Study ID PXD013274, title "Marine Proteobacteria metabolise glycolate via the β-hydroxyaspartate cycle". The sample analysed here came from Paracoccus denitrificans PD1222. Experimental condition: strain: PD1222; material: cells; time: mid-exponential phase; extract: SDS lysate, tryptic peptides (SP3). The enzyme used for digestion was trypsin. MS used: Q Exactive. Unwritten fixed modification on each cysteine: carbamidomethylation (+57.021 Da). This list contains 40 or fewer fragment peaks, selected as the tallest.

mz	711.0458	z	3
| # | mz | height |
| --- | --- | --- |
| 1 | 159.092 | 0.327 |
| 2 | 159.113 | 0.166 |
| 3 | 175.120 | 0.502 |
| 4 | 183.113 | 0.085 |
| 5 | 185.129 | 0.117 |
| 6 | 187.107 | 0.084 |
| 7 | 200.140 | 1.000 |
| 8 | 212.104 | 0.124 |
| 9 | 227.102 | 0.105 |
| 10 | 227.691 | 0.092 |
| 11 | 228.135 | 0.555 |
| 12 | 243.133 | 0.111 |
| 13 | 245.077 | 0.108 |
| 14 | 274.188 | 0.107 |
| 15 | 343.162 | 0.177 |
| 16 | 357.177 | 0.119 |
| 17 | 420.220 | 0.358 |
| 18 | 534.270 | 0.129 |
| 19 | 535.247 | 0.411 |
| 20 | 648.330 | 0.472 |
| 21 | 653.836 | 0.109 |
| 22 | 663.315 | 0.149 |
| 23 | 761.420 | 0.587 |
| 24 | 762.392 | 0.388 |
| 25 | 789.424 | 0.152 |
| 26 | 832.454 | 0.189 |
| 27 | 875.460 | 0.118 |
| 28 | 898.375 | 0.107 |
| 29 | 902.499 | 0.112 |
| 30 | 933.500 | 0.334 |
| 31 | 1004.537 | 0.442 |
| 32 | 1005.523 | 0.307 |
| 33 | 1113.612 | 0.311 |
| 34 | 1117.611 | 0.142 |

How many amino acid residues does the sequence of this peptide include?
21 amino acid residues.

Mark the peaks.
y1: 175.120
IA internal: 185.129
a2: 200.140
b2: 228.135
IE internal: 243.133
b3: 357.177
y4: 420.220
y5: 535.247
y6: 648.330
y7: 761.420
y8: 832.454
y9: 933.500
y10: 1004.537
y11: 1117.611

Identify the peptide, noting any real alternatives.
NIEEGGSLTIIATALIDTGSR [near certain, 99%]